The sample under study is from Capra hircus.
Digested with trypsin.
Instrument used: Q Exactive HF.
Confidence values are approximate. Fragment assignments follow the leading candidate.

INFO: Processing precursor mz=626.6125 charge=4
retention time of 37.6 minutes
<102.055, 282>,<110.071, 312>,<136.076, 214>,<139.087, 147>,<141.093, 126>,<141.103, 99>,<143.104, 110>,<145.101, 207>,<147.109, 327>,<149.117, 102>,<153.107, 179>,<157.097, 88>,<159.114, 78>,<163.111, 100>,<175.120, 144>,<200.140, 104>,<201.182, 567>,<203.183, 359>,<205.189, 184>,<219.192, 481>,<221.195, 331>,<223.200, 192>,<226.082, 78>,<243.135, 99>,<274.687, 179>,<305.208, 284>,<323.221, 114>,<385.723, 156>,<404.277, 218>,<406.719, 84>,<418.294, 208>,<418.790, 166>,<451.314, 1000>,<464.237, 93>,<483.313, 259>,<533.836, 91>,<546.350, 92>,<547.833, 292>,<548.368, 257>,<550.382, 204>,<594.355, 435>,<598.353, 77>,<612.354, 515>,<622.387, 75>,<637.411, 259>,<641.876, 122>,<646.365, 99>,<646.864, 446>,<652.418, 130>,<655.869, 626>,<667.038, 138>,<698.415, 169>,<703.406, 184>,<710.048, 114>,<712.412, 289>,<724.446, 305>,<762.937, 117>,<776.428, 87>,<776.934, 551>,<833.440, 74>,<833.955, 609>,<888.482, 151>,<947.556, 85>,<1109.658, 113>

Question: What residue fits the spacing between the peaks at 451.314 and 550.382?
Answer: The gap equals 99.068 and corresponds to valine (V), which has a residue mass of 99.068.

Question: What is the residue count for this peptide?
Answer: Length: 14 residues.

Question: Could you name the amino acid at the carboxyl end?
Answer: K = lysine.

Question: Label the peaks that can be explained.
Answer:
ion	m/z
y1	451.31
y2	550.38
y3	637.41
y4	724.45
b1	404.28
b2++	418.79
b3++	483.31
b4++	547.83
b5++	612.35
b6++	655.87
b7++	712.41
b8++	776.93
b9++	833.96
b6-H2O++	646.86
b7-H2O++	703.41
imm. E	102.06
tag ion	305.21

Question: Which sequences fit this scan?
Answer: [iTRAQ8plex]-VK[iTRAQ8plex]EEESLENISSVK[iTRAQ8plex], probability 99%

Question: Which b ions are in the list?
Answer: b1, b2, b3, b4, b5, b6, b7, b8 and b9.